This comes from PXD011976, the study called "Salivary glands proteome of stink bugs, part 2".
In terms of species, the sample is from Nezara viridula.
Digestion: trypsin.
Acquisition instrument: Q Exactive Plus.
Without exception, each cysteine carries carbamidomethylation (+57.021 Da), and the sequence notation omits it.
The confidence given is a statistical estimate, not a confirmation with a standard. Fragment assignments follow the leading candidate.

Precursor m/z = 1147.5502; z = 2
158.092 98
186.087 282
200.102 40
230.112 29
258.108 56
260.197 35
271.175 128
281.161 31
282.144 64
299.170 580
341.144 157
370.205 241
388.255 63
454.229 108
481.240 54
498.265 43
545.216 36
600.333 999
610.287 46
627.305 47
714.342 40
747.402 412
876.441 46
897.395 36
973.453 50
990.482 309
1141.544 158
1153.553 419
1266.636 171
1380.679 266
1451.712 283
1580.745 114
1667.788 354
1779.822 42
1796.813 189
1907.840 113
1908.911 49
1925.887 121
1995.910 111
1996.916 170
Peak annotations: y2 (260.20), y3 (388.26), y5 (600.33), y6 (747.40), y7 (876.44), y8 (990.48), y9 (1153.55), y10 (1266.64), y11 (1380.68), y12 (1451.71), y13 (1580.75), y14 (1667.79), y15 (1796.81), y17 (1995.91), b2 (186.09), b3 (299.17), b4 (370.21), b5 (498.27), b6 (627.31), b7 (714.34), b11 (1141.54), y8-NH3 (973.45), y15-NH3 (1779.82), y16-NH3 (1907.84), b3-H2O (281.16), b3-NH3 (282.14), b5-NH3 (481.24), b6-NH3 (610.29), b9-NH3 (897.40), a2 (158.09), a3 (271.18), internal AQ (200.10), internal QE-CO (230.11), internal QE (258.11), internal PDQ (341.14), internal PDQI (454.23), y17 M+1 (1996.92)
Candidate: NALAQESEANLYNEFPDQIK
Posterior probability: 99%
Molecular formula: C100H152N26O36
Calculated mass: 2293.0863 Da
Precursor mass error: -0.2 ppm
Matched intensity: 97%
Protein's organism: Nezara viridula
Observed mass: 2293.086 Da